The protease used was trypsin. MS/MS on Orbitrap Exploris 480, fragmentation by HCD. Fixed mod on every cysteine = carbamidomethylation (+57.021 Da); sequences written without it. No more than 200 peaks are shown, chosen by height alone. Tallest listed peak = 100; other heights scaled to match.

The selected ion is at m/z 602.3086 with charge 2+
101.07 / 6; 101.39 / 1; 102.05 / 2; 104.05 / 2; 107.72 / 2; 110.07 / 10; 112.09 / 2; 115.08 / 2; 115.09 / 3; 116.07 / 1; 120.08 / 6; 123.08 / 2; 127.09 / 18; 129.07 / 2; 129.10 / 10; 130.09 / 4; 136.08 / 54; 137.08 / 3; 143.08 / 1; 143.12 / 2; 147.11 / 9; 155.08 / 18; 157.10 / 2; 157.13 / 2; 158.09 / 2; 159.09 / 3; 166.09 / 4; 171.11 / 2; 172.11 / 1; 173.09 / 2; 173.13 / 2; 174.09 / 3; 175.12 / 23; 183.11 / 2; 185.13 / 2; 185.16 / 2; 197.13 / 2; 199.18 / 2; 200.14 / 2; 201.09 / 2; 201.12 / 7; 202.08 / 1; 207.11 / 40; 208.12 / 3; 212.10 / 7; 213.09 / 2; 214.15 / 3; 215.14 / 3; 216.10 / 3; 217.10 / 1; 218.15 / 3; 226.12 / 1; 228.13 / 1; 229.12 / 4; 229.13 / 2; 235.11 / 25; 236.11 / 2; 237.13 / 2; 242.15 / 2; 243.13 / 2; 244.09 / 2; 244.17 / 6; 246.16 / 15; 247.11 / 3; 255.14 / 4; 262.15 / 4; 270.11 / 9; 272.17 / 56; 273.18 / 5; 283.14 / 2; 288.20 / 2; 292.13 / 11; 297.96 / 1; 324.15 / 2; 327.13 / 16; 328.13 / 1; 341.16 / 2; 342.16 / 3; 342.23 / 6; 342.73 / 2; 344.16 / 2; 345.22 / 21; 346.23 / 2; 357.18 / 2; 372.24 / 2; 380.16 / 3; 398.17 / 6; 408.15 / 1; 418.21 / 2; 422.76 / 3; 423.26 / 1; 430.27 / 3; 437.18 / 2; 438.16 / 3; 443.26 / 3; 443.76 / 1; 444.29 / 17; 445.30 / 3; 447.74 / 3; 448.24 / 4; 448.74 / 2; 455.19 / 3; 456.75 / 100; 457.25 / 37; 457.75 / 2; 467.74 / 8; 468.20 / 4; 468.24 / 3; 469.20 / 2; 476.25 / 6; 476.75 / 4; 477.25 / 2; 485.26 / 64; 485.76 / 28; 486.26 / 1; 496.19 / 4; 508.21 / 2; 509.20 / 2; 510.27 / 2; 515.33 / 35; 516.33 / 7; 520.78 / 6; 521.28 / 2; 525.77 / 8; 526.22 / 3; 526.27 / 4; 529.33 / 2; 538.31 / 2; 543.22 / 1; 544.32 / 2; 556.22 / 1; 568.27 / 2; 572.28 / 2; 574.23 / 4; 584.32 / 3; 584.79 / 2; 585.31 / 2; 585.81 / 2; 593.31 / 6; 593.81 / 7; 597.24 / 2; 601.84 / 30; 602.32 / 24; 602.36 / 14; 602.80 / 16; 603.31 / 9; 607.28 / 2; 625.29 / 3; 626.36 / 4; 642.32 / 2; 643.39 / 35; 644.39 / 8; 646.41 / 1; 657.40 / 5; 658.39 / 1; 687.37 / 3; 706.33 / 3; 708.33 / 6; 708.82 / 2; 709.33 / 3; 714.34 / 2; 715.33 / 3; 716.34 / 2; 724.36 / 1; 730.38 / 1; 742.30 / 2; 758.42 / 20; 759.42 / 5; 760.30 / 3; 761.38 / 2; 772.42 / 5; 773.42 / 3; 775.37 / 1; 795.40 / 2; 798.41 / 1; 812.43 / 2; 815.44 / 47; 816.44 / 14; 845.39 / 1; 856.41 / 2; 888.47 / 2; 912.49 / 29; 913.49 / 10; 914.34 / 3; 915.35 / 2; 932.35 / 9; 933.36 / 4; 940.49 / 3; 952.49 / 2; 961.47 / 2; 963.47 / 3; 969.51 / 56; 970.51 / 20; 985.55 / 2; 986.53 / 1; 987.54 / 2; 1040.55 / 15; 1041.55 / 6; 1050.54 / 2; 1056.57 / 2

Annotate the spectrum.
{"175.12": "y1 +R", "246.16": "y2 +A", "345.22": "y3 +V", "444.29": "y4 +V", "515.33": "y5 +A", "643.39": "y6 +Q", "758.42": "y7 +D", "815.44": "y8 +G", "912.49": "y9 +P", "456.75": "y9^2+", "969.51": "y10 +G", "485.26": "y10^2+", "1040.55": "y11 +A", "520.78": "y11^2+", "235.11": "b2 +YA", "292.13": "b3 +G", "158.09": "y1-NH3", "229.13": "y2-NH3", "626.36": "y6-NH3", "798.41": "y8-NH3", "447.74": "y9-H2O^2+", "448.24": "y9-NH3^2+", "952.49": "y10-NH3", "476.25": "y10-H2O^2+", "543.22": "b6-H2O", "207.11": "a2", "593.31": "precursor-H2O^2+", "127.09": "internal-GP-CO", "129.07": "internal-AG", "143.12": "internal-AV-CO", "155.08": "internal-GP", "171.11": "internal-AV", "212.10": "internal-GPG", "216.10": "internal-DQ-CO", "226.12": "internal-AGP", "244.09": "internal-DQ", "270.11": "internal-PGD", "283.14": "internal-AGPG", "327.13": "internal-GPGD", "398.17": "internal-PGDQ", "469.20": "internal-PGDQA", "568.27": "internal-PGDQAV", "101.07": "imm. Q", "112.09": "imm. R-NH3", "136.08": "imm. Y", "137.08": "imm. Y iso1", "208.12": "a2 iso1", "236.11": "b2 iso1", "328.13": "internal-GPGD iso1", "346.23": "y3 iso1", "445.30": "y4 iso1", "448.74": "y9-NH3^2+ iso1", "457.25": "y9^2+ iso1", "457.75": "y9^2+ iso2", "485.76": "y10^2+ iso1", "486.26": "y10^2+ iso2", "516.33": "y5 iso1", "521.28": "y11^2+ iso1", "593.81": "precursor-H2O^2+ iso1", "644.39": "y6 iso1", "759.42": "y7 iso1", "816.44": "y8 iso1", "913.49": "y9 iso1", "970.51": "y10 iso1", "1041.55": "y11 iso1"}

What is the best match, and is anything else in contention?
YAGPGDQAVVAR
Posterior probability: 0.99
Also possible: none

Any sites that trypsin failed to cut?
None.

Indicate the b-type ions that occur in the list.
b2 and b3.

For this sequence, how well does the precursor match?
The calculated value is m/z 602.3095, and the resulting error is -1.4 ppm.